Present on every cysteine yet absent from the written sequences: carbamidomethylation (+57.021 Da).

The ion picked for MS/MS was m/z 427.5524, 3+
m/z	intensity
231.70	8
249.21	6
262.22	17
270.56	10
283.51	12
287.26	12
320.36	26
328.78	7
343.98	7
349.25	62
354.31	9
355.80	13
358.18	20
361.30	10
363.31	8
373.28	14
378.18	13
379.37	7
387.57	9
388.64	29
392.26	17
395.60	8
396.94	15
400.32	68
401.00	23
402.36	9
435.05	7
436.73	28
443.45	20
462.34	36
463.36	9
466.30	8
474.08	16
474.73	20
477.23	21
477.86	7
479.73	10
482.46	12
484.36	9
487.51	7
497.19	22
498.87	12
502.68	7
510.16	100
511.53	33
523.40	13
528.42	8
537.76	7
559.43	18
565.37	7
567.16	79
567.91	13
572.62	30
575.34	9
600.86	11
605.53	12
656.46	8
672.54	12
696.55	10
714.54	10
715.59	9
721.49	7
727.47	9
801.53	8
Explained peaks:
262.22,y2 +SR
349.25,y3 +S
462.34,y4 +L
231.70,y4++
358.18,y7++ +PGV
567.16,y10++ +N[+0.9840]FR
392.26,b3-H2O
510.16,y9++ or b9++
463.36,y4 M+1
Possible peptides: {"M[+15.9949]N[+0.9840]FRPGVLSSR": "85%", "anything else": "15%"}
Modified residues: oxidation on M1 and deamidation on N2; Molecular formula: C54H89N17O17S; Explained intensity: 32%; Bond coverage: 5 of 10; Taxon: Homo sapiens; Residues whose order the peaks leave open: N2-R4, P5-V7, S10-R11

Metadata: Sample species: Homo sapiens. Sample details: material: blood plasma, immunodepleted of 14 abundant proteins. The digesting enzyme was trypsin. Spectra from LTQ Orbitrap Elite, fragmentation method CID. Fragment tolerance: 0.5 m/z.